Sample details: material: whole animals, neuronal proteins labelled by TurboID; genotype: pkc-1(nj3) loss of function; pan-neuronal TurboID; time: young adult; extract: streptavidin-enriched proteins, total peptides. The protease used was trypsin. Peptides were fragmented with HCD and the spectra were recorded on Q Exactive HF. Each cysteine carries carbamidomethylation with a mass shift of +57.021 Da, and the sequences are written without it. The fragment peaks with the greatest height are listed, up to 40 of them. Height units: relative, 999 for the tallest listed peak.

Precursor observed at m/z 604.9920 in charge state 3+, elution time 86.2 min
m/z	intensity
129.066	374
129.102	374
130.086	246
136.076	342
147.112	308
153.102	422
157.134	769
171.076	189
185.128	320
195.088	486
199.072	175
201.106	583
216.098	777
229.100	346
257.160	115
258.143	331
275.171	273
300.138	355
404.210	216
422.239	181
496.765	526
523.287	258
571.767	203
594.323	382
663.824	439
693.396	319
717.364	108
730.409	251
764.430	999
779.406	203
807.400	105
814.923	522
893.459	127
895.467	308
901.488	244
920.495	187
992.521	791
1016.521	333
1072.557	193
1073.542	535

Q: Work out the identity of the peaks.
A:
147.11  y1
275.17  y2
730.41  y6
779.41  y12 2+
814.92  y13 2+
185.13  b2
404.21  b7 2+
920.50  b8
663.82  b11 2+
129.10  y1-H2O
130.09  y1-NH3
257.16  y2-H2O
258.14  y2-NH3
157.13  a2
136.08  imm Y

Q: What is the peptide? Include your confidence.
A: ALAHREELYNEVLQK
Estimated probability: 0.99
Likely co-fragmented peptide: TNPMAVATFQK/2 at m/z 604.31, with b2 216.10, y3 422.24, y4 523.29, y5 594.32, y6 693.40, y7 764.43, y8 895.47, y9 992.52